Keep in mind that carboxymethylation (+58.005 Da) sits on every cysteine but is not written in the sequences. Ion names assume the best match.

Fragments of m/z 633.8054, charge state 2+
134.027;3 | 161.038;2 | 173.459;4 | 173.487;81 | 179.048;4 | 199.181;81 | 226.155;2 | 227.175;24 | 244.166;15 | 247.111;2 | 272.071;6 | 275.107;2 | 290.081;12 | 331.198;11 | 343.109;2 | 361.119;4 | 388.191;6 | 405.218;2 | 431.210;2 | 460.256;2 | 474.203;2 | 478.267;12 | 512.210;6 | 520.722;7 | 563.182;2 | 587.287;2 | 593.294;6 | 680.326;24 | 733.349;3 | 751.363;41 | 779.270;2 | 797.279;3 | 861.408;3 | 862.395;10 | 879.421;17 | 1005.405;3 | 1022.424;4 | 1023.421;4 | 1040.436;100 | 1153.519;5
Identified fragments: y2 +PK at 244.166 | y3 +S at 331.198 | y4 +F at 478.267 | y5 +D at 593.294 | y6 +S at 680.326 | y7 +A at 751.363 | y8 +Q at 879.421 | y9 +C at 1040.436 | y9(2+) at 520.722 | y10 +I at 1153.519 | b2 +LI at 227.175 | b3 +C at 388.191 | b5 +QA at 587.287 | y2-H2O at 226.155 | y4-H2O at 460.256 | y7-H2O at 733.349 | y8-H2O at 861.408 | y8-NH3 at 862.395 | y8-H2O(2+) at 431.210 | y9-H2O at 1022.424 | y9-NH3(2+) at 512.210 | a2 at 199.181 | internal-IC-CO at 247.111 | internal-IC at 275.107 | internal-CQ at 290.081 | internal-CQA at 361.119 | internal-ICQA at 474.203 | y9-H2O M+1 at 1023.421
Interpretation: LICQASDFSPK
How sure: high, 99%
Alternatives: none close
Modified residues: only the fixed ones | Chemical formula: C55H87N13O19S | Backbone bonds with an ion: 9 of 10 | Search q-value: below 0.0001 | Neutral mass: 1265.596 Da | Order taken from the database: P10-K11

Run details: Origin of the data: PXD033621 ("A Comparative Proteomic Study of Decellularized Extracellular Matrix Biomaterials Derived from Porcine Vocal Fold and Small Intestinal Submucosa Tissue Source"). Organism of origin: Sus scrofa. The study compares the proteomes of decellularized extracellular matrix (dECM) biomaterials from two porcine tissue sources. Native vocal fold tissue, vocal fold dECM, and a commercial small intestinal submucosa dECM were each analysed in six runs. Sample conditions: material: vocal fold; treatment: decellularized. Digestion was done with trypsin. Spectrometer: Orbitrap Fusion.